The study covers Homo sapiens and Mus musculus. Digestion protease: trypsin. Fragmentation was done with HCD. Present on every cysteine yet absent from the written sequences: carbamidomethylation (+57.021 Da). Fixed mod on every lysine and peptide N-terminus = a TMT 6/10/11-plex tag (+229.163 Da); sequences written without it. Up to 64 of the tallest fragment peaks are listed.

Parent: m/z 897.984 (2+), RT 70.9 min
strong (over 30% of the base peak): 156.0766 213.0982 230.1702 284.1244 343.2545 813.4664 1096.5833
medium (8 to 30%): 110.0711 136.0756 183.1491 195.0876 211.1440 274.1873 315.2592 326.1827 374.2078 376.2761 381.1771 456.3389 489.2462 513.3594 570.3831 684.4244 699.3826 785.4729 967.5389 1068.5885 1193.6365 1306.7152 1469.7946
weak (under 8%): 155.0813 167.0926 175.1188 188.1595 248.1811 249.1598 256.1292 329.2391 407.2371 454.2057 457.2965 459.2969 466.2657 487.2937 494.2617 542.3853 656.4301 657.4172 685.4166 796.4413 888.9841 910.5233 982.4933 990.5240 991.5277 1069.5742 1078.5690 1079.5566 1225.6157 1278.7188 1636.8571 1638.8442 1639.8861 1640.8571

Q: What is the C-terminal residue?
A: The residue is histidine (H).

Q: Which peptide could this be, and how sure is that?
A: {"ILGGNEPGEPIYIGH": "99%"}

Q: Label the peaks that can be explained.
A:
110.0711  Imm-H
136.0756  Imm-Y
155.0813  int(PG)
156.0766  y1
183.1491  int(PI-CO)
195.0876  y2-H2O
211.1440  int(PI)
213.0982  y2
230.1702  whole tag
284.1244  int(EPG)
315.2592  a1
326.1827  y3
343.2545  b1
374.2078  int(PIY)
381.1771  int(PGEP)
456.3389  b2
487.2937  int(PIYI)
489.2462  y4
494.2617  int(PGEPI)
513.3594  b3
542.3853  a4
570.3831  b4
656.4301  a5
684.4244  b5
699.3826  y6
785.4729  a6
796.4413  b6-NH3
813.4664  b6
888.9841  parent-H2O^2
910.5233  b7
967.5389  b8
982.4933  y9
1068.5885  a9
1078.5690  b9-H2O
1079.5566  b9-NH3
1096.5833  b9
1193.6365  b10
1278.7188  a11
1306.7152  b11
1469.7946  b12
1639.8861  b14